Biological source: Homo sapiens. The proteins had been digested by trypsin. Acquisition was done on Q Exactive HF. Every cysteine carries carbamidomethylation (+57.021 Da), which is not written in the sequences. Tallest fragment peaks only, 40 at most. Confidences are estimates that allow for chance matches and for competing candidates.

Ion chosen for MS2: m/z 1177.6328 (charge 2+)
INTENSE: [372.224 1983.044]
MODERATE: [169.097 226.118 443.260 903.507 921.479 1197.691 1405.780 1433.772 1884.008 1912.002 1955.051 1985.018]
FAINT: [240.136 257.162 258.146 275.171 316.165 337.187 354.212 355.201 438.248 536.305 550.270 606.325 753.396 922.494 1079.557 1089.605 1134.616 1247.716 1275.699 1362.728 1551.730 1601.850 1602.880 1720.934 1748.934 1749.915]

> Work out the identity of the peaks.
169.097 is AP internal; 226.118 is PQ internal; 240.136 is APA internal; 257.162 is y2-18; 258.146 is y2-17; 275.171 is y2; 316.165 is PAF internal; 354.212 is y3-18; 355.201 is y3-17; 372.224 is y3; 438.248 is b4; 443.260 is y4; 536.305 is b11-18^2; 606.325 is y5; 753.396 is y6; 903.507 is b9; 921.479 is y8; 1079.557 is y10; 1089.605 is b11; 1247.716 is a13; 1275.699 is b13; 1362.728 is b14; 1405.780 is a15; 1433.772 is b15; 1601.850 is b17; 1720.934 is a18; 1748.934 is b18; 1884.008 is a19; 1912.002 is b19; 1983.044 is b20

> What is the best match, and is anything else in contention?
[Acetyl]-AAPRPSPAISVSVSAPAFYAPQK - 0.99

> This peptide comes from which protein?
Zyxin (ZYX, Q15942), residues 2 to 24.

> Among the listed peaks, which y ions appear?
y2, y3, y4, y5, y6, y8 and y10.